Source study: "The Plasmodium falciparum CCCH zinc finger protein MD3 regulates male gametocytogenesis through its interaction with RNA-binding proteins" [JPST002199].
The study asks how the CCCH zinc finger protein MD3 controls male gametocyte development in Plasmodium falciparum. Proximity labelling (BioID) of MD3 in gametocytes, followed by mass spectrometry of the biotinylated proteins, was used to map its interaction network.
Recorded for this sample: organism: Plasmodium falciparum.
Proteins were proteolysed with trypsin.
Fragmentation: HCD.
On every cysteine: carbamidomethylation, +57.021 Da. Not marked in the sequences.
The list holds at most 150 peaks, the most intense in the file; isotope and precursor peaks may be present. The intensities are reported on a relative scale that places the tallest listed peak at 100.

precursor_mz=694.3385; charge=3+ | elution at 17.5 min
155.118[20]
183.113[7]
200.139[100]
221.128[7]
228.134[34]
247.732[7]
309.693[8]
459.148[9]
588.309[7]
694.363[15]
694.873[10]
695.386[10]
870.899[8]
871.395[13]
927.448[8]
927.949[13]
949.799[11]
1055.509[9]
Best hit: NIINDNDVQSDHKNNNVK (prob. 60%)
Neutral mass: 2079.994 Da
Identified fragments: y5 (588.309), y15^2+ (870.899), y16^2+ (927.448), b2 (228.134), a2 (200.139), internal-NDND (459.148), y15^2+ iso1 (871.395), y16^2+ iso1 (927.949)